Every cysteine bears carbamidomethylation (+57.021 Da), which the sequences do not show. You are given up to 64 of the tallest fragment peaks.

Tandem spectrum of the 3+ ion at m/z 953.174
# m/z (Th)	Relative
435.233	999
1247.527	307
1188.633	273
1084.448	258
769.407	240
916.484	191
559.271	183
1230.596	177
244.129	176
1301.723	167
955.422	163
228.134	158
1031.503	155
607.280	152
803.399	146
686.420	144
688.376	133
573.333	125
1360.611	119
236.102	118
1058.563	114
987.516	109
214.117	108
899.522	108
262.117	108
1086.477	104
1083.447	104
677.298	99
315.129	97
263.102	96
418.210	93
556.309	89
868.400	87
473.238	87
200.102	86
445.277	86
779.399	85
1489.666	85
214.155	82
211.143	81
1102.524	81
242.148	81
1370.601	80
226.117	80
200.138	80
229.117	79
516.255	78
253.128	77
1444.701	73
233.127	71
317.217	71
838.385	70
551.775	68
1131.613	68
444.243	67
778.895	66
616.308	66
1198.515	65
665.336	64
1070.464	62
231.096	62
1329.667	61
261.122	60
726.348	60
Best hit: KSVEDPIFDAQVNILGTMNVLQQAVK 99%
Share of listed intensity explained: 34%
Bond coverage: 16 of 25
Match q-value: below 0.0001
Protein match: Putative UDP-glucose 4-epimerase (NITMOv2_4165, A0A0K2GHX0)
Observed mass: 2856.500 Da
Residues the ladder does not order: K1-E4, P6-I7, N13-I14, T17-M18, N19-V20, A24-K26
Labelled peaks: DAQ internal 315.129, y3 317.217, b4 444.243, y4 445.277, DPIF internal 473.238, b9++ 516.255, b10++ 551.775, y5-NH3 556.309, b5 559.271, y5 573.333, b12++ 665.336, y6 686.420, b7 769.407, b14++ 778.895, b14++ isotope 779.399, y8 899.522, b8 916.484, b9 1031.503, y10 1131.613, y11 1188.633, b11 1230.596, y12 1301.723, b12 1329.667

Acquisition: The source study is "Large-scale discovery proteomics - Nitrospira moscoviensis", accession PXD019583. This one is from Nitrospira moscoviensis. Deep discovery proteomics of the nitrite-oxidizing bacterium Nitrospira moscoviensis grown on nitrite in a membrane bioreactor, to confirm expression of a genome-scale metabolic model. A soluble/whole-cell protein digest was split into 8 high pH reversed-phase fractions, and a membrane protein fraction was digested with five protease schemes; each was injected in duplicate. Soluble proteins: bead/sonication lysis, TCA precipitation, urea, DTT/IAM, trypsin, high pH RP fractionation (8 fractions). Membranes: French press, ultracentrifugation, DDM solubilisation, LysC/trypsin/chymotrypsin digests, Oasis HLB. Nano-LC DDA on Q Exactive Plus, duplicate injections. The sample: run type: fraction series; strain: M-1; genome: NZ_CP011801.1; material: cells; medium: NOB mineral salts medium with nitrite; setting: membrane bioreactor, steady state; extract: soluble protein fraction, high pH reversed-phase fractionated; fraction: high pH fraction 6. Digestion protease: trypsin.